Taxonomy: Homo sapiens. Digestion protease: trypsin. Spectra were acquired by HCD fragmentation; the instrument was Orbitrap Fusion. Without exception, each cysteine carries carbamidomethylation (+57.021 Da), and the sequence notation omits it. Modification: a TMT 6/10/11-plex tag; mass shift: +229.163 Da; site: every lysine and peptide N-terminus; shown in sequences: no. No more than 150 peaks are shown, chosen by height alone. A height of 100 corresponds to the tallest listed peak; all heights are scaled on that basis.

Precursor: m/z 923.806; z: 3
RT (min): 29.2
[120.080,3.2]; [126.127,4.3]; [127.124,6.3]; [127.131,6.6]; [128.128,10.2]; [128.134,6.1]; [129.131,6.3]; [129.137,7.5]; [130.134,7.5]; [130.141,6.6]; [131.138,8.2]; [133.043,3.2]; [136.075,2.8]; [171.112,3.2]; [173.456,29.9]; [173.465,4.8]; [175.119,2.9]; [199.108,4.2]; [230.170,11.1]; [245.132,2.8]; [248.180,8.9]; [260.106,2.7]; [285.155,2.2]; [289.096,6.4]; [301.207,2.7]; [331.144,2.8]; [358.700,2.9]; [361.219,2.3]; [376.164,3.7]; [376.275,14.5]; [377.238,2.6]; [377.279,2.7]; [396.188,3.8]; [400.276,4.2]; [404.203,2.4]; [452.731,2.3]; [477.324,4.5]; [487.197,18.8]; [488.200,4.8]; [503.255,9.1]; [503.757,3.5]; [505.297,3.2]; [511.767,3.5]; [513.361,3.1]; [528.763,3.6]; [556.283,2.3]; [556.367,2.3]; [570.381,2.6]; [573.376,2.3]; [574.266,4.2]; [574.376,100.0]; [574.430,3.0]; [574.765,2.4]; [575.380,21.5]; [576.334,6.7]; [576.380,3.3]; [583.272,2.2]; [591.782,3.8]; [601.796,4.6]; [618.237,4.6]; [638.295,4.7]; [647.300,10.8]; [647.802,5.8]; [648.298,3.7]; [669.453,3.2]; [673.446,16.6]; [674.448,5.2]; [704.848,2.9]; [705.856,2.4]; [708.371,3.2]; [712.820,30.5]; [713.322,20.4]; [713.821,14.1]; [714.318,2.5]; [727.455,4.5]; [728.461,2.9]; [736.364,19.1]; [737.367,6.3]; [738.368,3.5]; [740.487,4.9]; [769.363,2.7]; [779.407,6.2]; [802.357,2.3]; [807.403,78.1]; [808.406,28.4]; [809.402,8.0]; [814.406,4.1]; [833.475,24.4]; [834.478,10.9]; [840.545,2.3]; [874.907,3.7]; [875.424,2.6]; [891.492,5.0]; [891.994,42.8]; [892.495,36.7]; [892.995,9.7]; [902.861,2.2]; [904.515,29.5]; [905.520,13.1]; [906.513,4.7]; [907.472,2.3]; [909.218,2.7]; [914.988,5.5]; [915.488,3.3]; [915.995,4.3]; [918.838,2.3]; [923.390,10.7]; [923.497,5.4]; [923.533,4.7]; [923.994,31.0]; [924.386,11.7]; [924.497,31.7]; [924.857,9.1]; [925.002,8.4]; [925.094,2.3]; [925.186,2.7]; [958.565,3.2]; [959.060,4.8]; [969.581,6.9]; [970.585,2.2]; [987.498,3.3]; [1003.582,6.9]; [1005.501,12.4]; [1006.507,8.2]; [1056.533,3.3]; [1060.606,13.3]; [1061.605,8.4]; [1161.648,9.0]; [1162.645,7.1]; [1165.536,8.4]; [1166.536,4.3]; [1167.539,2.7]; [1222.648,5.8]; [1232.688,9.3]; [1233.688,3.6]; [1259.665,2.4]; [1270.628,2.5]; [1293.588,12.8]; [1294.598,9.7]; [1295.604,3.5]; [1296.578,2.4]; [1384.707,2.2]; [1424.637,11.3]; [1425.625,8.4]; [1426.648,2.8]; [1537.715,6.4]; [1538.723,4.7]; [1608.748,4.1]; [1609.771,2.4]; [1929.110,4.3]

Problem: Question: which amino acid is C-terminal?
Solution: The residue is lysine (K).

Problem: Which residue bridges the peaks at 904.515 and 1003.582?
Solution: gap=99.067; residue=valine (V); residue mass=99.068

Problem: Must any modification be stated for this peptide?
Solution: None to report.

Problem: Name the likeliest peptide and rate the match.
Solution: FGAACAPTCQMLATGVACVPTK
P(correct): 0.99
Not ruled out: none close

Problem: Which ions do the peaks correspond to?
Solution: 120.080 F immonium, 126.127 reporter, 127.124 reporter, 127.131 reporter, 128.128 reporter, 128.134 reporter, 129.131 reporter, 129.137 reporter, 130.134 reporter, 130.141 reporter, 131.138 reporter, 133.043 C(cam) immonium, 171.112 internal-VA, 199.108 internal-PT, 230.170 intact tag, 245.132 internal-ML, 260.106 internal-QM, 289.096 internal-CQ, 331.144 internal-VAC, 376.275 y1, 377.238 b1, 377.279 y1 13C, 477.324 y2, 487.197 internal-PTCQ, 488.200 internal-PTCQ 13C, 505.297 b3, 556.367 y3-H2O, 574.376 y3, 575.380 y3 13C, 576.334 b4, 576.380 y3 13C2, 618.237 internal-PTCQM, 673.446 y4, 674.448 y4 13C, 708.371 a5, 736.364 b5, 737.367 b5 13C, 738.368 b5 13C2, 779.407 a6, 807.403 b6, 808.406 b6 13C, 809.402 b6 13C2, 833.475 y5, 834.478 y5 13C, 904.515 y6, 905.520 y6 13C, 987.498 b8-H2O, 1003.582 y7, 1005.501 b8, 1006.507 b8 13C, 1060.606 y8, 1061.605 y8 13C, 1161.648 y9, 1162.645 y9 13C, 1165.536 b9, 1166.536 b9 13C, 1167.539 b9 13C2, 1232.688 y10, 1233.688 y10 13C, 1293.588 b10, 1294.598 b10 13C, 1295.604 b10 13C2, 1424.637 b11, 1537.715 b12, 1538.723 b12 13C, 1608.748 b13